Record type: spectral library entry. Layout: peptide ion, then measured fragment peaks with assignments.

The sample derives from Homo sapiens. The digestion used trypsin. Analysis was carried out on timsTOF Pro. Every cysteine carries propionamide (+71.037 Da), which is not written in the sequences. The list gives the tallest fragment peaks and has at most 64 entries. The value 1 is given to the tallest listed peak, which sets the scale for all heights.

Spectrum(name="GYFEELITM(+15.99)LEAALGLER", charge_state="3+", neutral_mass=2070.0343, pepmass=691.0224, mz=[261.128,284.195,293.570,311.134,326.177,332.188,335.143,406.163,420.267,429.273,436.220,451.199,474.269,486.270,491.211,497.201,506.661,512.744,519.248,534.864,536.292,541.750,557.314,572.331,587.349,589.325,593.277,601.368,612.867,619.325,625.383,638.294,650.790,658.388,663.839,665.375,667.863,678.422,693.353,695.295,705.342,721.314,729.424,729.465,739.327,761.367,769.399,817.366,822.387,829.423,852.413,858.468,880.429,935.476,936.473,946.445,953.462,971.556,972.544,991.477,1048.500,1082.483,1256.975,1332.716], height=[0.045,0.045,0.047,0.097,0.049,0.041,0.065,0.116,0.041,0.043,0.079,0.064,0.627,0.045,0.058,0.074,0.041,0.041,0.132,0.050,0.060,0.042,0.043,0.047,0.159,0.049,0.068,0.055,0.080,0.042,0.054,0.048,0.042,0.444,0.069,0.068,0.043,0.045,0.046,0.042,0.047,0.074,1.000,0.043,0.138,0.045,0.042,0.042,0.048,0.049,0.082,0.575,0.044,0.052,0.099,0.063,0.042,0.150,0.103,0.056,0.050,0.055,0.042,0.043], ion=["internal-M(+15.99)L","internal-LGL","","","","","","internal-FEE","","","","","y4","","","b4","","","internal-FEEL","","","","","","y5","","","","","","","","","y6","","","","","","","","b6-18","y7","","b6","","","","","","b7","y8","","","","","b8","y9","","","","b9-18","","y12"])
Assignment confidence: 0.99

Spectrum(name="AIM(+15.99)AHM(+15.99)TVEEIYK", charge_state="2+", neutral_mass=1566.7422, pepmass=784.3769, mz=[253.095,310.179,311.186,332.160,360.164,423.262,429.239,457.187,485.182,497.276,503.189,513.268,540.258,541.252,551.281,552.305,572.247,573.257,607.314,631.258,633.262,638.297,660.316,660.339,660.827,670.827,671.323,681.348,692.321,692.824,695.319,720.386,734.335,743.371,749.359,751.848,752.379,761.299,766.324,774.413,774.839,774.900,775.380,807.398,881.462,887.406,889.332,899.391,936.435,938.440,964.497,1016.447,1028.495,1031.404,1064.502,1072.546,1081.499,1145.496,1166.566,1250.602,1258.588,1314.588,1316.598,1357.643], height=[0.198,0.052,0.076,0.053,0.053,0.076,0.088,0.061,0.186,0.058,0.081,0.061,0.082,0.053,0.066,0.095,0.059,0.059,0.080,0.063,0.056,0.080,0.058,0.081,0.083,0.081,0.145,0.068,0.099,0.135,0.055,0.294,0.079,0.078,0.076,0.179,1.000,0.078,0.106,0.055,0.203,0.067,0.068,0.091,0.190,0.092,0.073,0.082,0.117,0.101,0.076,0.076,0.142,0.104,0.100,0.056,0.131,0.179,0.056,0.063,0.115,0.125,0.078,0.066], ion=["","y2","","b3","","y3","","internal-AHM(+15.99)T","","","","","b5","","","y4","","b10^2","","","","","y11-64^2","","","","","y5","y11^2","y11^2 M+1","","","","","","","prec-64^2","","","","","","prec-18^2","","y7","b8","","","","","y8-64","b9","y8","","","","b10-64","b10","","","b11","","","b12-64"])
Assignment confidence: 0.99